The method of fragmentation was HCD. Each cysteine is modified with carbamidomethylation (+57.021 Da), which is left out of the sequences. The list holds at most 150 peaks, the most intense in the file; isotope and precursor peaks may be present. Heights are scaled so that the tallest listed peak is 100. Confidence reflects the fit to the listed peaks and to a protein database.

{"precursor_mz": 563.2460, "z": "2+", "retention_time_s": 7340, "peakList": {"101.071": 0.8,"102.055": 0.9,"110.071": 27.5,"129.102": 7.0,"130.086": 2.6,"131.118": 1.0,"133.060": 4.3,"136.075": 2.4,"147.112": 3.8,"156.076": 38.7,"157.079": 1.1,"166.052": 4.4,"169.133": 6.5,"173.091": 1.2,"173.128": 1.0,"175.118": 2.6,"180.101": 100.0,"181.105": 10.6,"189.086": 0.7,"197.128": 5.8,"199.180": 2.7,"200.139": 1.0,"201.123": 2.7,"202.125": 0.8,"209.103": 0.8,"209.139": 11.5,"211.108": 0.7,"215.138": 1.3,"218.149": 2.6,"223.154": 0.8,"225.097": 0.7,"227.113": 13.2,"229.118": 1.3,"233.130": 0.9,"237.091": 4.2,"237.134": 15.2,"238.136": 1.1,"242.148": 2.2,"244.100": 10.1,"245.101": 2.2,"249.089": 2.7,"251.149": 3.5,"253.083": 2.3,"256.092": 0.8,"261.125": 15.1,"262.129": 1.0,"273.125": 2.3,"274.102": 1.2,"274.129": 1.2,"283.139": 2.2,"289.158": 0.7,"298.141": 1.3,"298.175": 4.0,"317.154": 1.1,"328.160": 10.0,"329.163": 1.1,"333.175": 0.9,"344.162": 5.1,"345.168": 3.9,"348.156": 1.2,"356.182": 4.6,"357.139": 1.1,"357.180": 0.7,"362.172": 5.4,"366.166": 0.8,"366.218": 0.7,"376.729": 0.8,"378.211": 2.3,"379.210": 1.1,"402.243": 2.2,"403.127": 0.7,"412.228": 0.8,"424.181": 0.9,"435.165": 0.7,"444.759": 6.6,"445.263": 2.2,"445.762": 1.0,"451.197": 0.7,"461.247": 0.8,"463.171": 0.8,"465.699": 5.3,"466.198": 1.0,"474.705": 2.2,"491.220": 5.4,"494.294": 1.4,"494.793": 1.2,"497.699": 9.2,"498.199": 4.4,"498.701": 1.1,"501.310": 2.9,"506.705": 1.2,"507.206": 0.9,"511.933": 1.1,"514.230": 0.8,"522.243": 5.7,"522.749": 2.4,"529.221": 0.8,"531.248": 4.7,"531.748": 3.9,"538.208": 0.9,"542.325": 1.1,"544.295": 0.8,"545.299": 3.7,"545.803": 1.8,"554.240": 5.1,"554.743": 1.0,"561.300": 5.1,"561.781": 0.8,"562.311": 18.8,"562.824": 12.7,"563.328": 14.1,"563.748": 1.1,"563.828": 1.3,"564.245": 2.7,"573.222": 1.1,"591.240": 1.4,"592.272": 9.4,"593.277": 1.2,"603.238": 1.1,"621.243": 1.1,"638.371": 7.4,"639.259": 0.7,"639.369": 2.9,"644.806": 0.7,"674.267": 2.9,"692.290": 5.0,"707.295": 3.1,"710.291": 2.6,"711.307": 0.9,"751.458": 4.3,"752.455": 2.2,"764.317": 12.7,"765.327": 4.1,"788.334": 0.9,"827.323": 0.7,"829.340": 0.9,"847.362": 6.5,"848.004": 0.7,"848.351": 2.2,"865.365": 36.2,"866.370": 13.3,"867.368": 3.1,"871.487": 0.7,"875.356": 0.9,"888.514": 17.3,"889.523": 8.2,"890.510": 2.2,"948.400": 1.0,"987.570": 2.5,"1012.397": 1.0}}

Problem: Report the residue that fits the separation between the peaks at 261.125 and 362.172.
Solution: The residue matching the gap of 101.047 is threonine (T), residue mass 101.048.

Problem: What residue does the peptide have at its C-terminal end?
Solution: H = histidine.

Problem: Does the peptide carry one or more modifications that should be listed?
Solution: Yes, as follows: oxidation on M2.

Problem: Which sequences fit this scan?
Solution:
#1 LM(ox)TGDTYTAH (firm)

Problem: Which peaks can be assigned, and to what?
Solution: 110.071 immonium H; 136.075 immonium Y; 156.076 y1; 157.079 y1 isotope; 197.128 b2-64; 209.103 y2-18; 227.113 y2; 233.130 a2; 256.092 int TGD-18; 261.125 b2; 262.129 b2 isotope; 274.102 int TGD; 298.175 b3-64; 328.160 y3; 329.163 y3 isotope; 344.162 b3-18; 348.156 int TYT-18; 362.172 b3; 366.166 int TYT; 424.181 y8-18(2+); 474.705 y9-64(2+); 491.220 y4; 497.699 y9-18(2+); 498.199 y9-18(2+) isotope; 498.701 y9-18(2+) 2nd isotope; 506.705 y9(2+); 507.206 y9(2+) isotope; 531.248 parent-64(2+); 531.748 parent-64(2+) isotope; 554.240 parent-18(2+); 554.743 parent-18(2+) isotope; 592.272 y5; 593.277 y5 isotope; 707.295 y6; 764.317 y7; 765.327 y7 isotope; 847.362 y8-18; 865.365 y8; 866.370 y8 isotope; 867.368 y8 2nd isotope; 948.400 y9-64; 1012.397 y9

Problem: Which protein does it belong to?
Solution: Tyrosine-protein kinase ABL1 (ABL1, P00519), residues 387 to 396; it is shared, with other genes numbering 1.

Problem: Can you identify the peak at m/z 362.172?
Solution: Ion b3 is the peak at m/z 362.172: the first 3 residues (LMT), charge 1+.